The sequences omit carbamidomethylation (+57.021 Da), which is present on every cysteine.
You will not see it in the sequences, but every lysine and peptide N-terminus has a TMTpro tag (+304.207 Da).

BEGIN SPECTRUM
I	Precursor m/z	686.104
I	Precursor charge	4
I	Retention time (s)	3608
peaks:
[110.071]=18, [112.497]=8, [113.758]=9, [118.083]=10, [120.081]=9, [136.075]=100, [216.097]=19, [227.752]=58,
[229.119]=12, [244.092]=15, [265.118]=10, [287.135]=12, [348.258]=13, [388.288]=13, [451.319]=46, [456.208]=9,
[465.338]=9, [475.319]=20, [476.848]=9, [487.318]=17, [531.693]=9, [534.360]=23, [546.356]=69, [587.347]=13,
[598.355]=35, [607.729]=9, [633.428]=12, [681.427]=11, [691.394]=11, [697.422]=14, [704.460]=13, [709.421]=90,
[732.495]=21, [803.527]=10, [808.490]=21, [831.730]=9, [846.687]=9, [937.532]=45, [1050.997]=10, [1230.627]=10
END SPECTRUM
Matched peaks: 451.32 y1, 598.36 y2, 697.42 y3, 475.32 b2, 546.36 b3, 709.42 b4, 808.49 b5, 937.53 b6, 534.36 y2-CH4SO, 633.43 y3-CH4SO, 704.46 y4-CH4SO, 681.43 a4, 216.10 int(SQ), 229.12 int(VE), 244.09 int(EN), 287.14 int(SQA), 136.08 imm. Y
Hits:
#1 GLAYVEYENESQASQAVM(ox)K	very likely
Theoretical neutral mass: 2740.3875 Da
Intensity explained: 65%
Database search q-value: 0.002
From protein: Spliceosome associated factor 3, U4/U6 recycling protein (SART3, Q15020)
Precursor neutral mass: 2740.387 Da

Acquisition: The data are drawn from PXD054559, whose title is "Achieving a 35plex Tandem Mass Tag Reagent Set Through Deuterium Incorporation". Derived from Homo sapiens. The study extends TMTpro isobaric tagging to a 35-plex set by adding deuterium-containing reporter variants, normalising non-deuterated and deuterated channels as separate sub-plexes joined by a bridge channel. The approach was applied to compare protein expression between human cell lines and to a cysteine chemoproteomics experiment for compounds binding Pin1 cysteine-113. The sample: material: cells. Proteins were subjected to digestion with trypsin. These are HCD spectra.